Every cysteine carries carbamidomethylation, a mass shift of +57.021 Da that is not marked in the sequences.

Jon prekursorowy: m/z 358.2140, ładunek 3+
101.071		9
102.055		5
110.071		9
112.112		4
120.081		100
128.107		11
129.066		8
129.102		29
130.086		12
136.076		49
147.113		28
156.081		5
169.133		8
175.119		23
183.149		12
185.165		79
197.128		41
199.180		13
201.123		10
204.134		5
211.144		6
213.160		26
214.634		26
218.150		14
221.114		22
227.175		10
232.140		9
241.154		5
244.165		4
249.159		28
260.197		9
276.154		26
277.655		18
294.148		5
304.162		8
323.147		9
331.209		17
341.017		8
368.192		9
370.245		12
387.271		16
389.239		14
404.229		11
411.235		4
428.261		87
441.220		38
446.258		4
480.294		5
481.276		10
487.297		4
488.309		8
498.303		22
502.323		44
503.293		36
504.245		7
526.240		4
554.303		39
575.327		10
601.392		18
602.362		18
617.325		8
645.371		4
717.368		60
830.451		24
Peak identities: 175.119 (y1), 232.140 (y2), 331.209 (y3), 428.261 (y4), 214.634 (y4++), 575.327 (y5), 370.245 (b4), 498.303 (b5), 645.371 (b6), 411.235 (y4-NH3), 120.081 (b3-H2O++), 480.294 (b5-H2O), 481.276 (b5-NH3), 101.071 (immonium Q)
Proposed peptide: KAGLQFPVGR [99%]
Modifications: none
Calculated monoisotopic mass: 1071.6189 Da
Precursor error: +1.2 ppm
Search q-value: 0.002
Observed mass: 1071.620 Da
Residues whose order the peaks leave open: K1-L4

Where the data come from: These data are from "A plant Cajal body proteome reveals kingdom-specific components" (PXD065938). The sample derives from Nicotiana benthamiana. Experimental condition: material: leaf nuclear fractions and isolated Cajal bodies; extract: fluorescence-activated sorted nuclei and particles, crosslink reversed; method: label-free, Orbitrap Exploris 480, top20 HCD; pooled peak list. Protease: trypsin. Fragment m/z values are singly charged equivalents where a charge could be assigned, and as recorded otherwise.